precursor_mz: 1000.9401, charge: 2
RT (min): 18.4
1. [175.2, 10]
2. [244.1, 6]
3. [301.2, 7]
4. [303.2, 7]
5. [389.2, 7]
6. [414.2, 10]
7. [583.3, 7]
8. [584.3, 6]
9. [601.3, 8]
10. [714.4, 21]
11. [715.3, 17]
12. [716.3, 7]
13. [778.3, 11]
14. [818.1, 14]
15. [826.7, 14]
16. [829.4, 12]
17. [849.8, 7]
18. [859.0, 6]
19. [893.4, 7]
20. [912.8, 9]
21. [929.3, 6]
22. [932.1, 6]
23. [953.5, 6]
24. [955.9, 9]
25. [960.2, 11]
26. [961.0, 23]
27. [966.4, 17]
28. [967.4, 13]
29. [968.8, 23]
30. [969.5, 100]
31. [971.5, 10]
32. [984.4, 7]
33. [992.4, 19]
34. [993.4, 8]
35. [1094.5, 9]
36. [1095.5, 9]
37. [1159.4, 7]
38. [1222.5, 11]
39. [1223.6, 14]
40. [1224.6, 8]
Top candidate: IGDQWDKQHDMGHMM(ox)R
Conf.: 0.30
Lower-ranked matches: IGDQWDKQHDM(ox)GHMMR, 0.30; IGDQWDKQHDMGHM(ox)MR, 0.30
The site of the modification is ambiguous.
Precursor neutral mass: 1999.866 Da
Matched peaks (first sequence):
- 175.2: y1
- 414.2: b4
- 583.3: b5-NH3
- 715.3: b6
- 716.3: b6 isotope
- 778.3: y6
- 893.4: y7
- 953.5: b8-H2O
- 971.5: b8
- 1223.6: b10
- 1224.6: b10 isotope

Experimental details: Species sampled: Sus scrofa domesticus. Experimental condition: strain: Duroc; material: seminal plasma extracellular vesicles; method: nano-LC C18, Orbitrap Fusion Lumos, positive mode, data-dependent acquisition. The peptides come from proteins digested with trypsin. Fragment ions were generated by HCD. Fragment m/z values are accurate only to about 0.5.